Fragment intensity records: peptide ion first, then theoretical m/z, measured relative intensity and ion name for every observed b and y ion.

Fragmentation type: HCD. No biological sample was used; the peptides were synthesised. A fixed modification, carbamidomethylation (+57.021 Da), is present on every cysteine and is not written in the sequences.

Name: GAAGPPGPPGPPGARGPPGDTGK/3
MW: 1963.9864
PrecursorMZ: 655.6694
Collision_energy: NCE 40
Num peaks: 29
129.066 334 b(2)
147.113 433 y(1)
200.103 172 b(3)
204.134 407 y(2)
239.119 41 y(5)^2+
257.124 161 b(4)
305.182 492 y(3)
354.177 82 b(5)
420.209 40 y(4)
451.230 40 b(6)
508.251 82 b(7)
555.289 121 y(12)^2+
574.283 99 y(6)
603.815 261 y(13)^2+
632.326 300 y(14)^2+
671.336 106 y(7)
680.852 627 y(15)^2+
728.357 132 y(8)
729.378 999 y(16)^2+
757.889 339 y(17)^2+
759.378 45 b(10)
806.416 308 y(18)^2+
854.942 64 y(19)^2+
884.458 60 y(9)
1012.517 56 y(11)
1109.570 159 y(12)
1206.623 175 y(13)
1263.644 221 y(14)
1360.697 350 y(15)

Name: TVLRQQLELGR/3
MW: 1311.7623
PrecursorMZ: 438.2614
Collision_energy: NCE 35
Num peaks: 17
175.119 82 y(1)
201.123 102 b(2)
232.140 39 y(2)
294.179 3 y(5)^2+
345.224 123 y(3)
363.716 4 b(6)^2+
470.309 8 b(4)
474.267 122 y(4)
500.288 74 y(8)^2+
556.830 999 y(9)^2+
587.351 51 y(5)
598.367 24 b(5)
606.365 116 y(10)^2+
715.410 19 y(6)
726.426 37 b(6)
839.510 5 b(7)
843.468 37 y(7)

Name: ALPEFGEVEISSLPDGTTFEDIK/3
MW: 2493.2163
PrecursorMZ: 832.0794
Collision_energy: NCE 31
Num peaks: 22
147.113 142 y(1)
185.128 102 b(2)
260.197 111 y(2)
326.171 88 y(5)^2+
375.224 30 y(3)
504.266 41 y(4)
558.292 30 b(5)
561.769 262 y(10)^2+
651.335 67 y(5)
744.356 34 b(7)
752.383 51 y(6)
826.407 29 y(15)^2+
843.425 81 b(8)
853.430 26 y(7)
910.452 118 y(8)
972.467 130 b(9)
1025.479 118 y(9)
1085.551 65 b(10)
1122.531 999 y(10)
1155.555 62 y(21)^2+
1172.583 36 b(11)
1322.647 33 y(12)

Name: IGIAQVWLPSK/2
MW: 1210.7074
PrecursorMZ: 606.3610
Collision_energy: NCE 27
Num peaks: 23
147.113 49 y(1)
171.113 153 b(2)
234.145 67 y(2)
284.197 250 b(3)
331.198 999 y(3)
355.234 116 b(4)
429.248 35 y(7)^2+
444.282 288 y(4)
464.766 32 y(8)^2+
483.293 69 b(5)
521.308 52 y(9)^2+
549.819 12 y(10)^2+
582.361 73 b(6)
630.361 363 y(5)
729.429 306 y(6)
768.440 132 b(7)
857.488 308 y(7)
881.524 91 b(8)
928.525 548 y(8)
978.577 4 b(9)
1041.609 59 y(9)
1065.609 4 b(10)
1098.631 230 y(10)

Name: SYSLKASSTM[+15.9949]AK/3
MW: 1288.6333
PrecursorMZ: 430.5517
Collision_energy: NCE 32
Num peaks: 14
147.113 199 y(1)
218.150 150 y(2)
251.103 240 b(2)
338.135 40 b(3)
365.185 109 y(3)
420.218 656 y(8)^2+
466.233 130 y(4)
476.760 120 y(9)^2+
520.276 440 y(10)^2+
553.265 166 y(5)
601.808 81 y(11)^2+
640.297 575 y(6)
711.334 999 y(7)
839.429 306 y(8)

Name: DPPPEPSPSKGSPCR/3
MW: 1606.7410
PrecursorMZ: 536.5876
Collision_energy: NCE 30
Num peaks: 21
175.119 9 y(1)
213.087 130 b(2)
216.605 3 y(3)^2+
310.140 49 b(3)
352.679 6 y(6)^2+
432.202 22 y(3)
444.721 52 y(8)^2+
488.237 10 y(9)^2+
519.234 15 y(4)
536.764 182 y(10)^2+
576.256 70 y(5)
601.285 20 y(11)^2+
649.812 290 y(12)^2+
698.338 999 y(13)^2+
704.351 11 y(6)
791.383 8 y(7)
888.436 34 y(8)
975.468 6 y(9)
1072.520 54 y(10)
1201.563 6 y(11)
1298.616 4 y(12)

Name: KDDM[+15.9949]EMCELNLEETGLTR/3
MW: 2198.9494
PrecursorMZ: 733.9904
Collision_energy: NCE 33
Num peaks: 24
175.119 789 y(1)
244.129 38 b(2)
276.167 162 y(2)
359.156 32 b(3)
383.641 40 b(6)^2+
389.251 56 y(3)
446.272 404 y(4)
459.748 40 y(8)^2+
463.656 35 b(7)^2+
506.192 47 b(4)
528.178 40 b(8)^2+
547.320 581 y(5)
635.234 208 b(5)
676.362 860 y(6)
698.283 167 b(11)^2+
766.275 344 b(6)
805.405 999 y(7)
918.489 340 y(8)
926.305 137 b(7)
1032.532 351 y(9)
1055.348 416 b(8)
1145.616 48 y(10)
1168.432 96 b(9)
1282.475 74 b(10)

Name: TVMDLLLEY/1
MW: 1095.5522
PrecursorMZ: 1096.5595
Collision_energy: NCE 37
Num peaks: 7
182.081 36 y(1)
201.123 999 b(2)
311.124 11 y(2)
332.164 156 b(3)
447.191 562 b(4)
560.275 136 b(5)
673.359 26 b(6)

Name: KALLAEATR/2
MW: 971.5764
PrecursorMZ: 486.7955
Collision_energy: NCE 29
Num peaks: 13
175.119 146 y(1)
200.139 164 b(2)
276.167 10 y(2)
313.223 155 b(3)
347.204 138 y(3)
426.307 140 b(4)
476.246 206 y(4)
497.345 49 b(5)
547.283 842 y(5)
626.387 14 b(6)
660.367 761 y(6)
773.452 974 y(7)
844.489 999 y(8)

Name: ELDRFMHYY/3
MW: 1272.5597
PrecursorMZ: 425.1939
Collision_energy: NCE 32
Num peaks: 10
182.081 999 y(1)
345.145 990 y(2)
458.710 388 y(6)^2+
465.219 53 b(7)^2+
482.203 582 y(3)
516.224 812 y(7)^2+
613.244 187 y(4)
661.330 68 b(5)
760.312 89 y(5)
792.371 99 b(6)

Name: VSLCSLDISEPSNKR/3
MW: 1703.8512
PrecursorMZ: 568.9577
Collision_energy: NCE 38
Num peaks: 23
175.119 262 y(1)
187.108 186 b(2)
301.174 147 y(5)^2+
303.214 37 y(2)
409.212 77 y(7)^2+
417.257 41 y(3)
465.754 54 y(8)^2+
504.289 100 y(4)
523.267 77 y(9)^2+
579.809 25 y(10)^2+
601.342 999 y(5)
623.325 85 y(11)^2+
703.341 99 y(12)^2+
730.384 192 y(6)
759.883 20 y(13)^2+
775.365 46 b(7)
803.399 32 y(14)^2+
817.416 652 y(7)
930.500 232 y(8)
1045.527 269 y(9)
1158.611 93 y(10)
1245.643 128 y(11)
1405.674 30 y(12)

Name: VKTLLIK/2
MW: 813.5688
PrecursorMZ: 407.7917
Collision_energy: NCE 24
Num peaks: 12
147.113 159 y(1)
228.171 158 b(2)
260.197 88 y(2)
329.218 21 b(3)
358.257 261 y(6)^2+
373.281 58 y(3)
442.302 17 b(4)
486.365 70 y(4)
555.386 51 b(5)
587.413 999 y(5)
668.471 48 b(6)
715.508 296 y(6)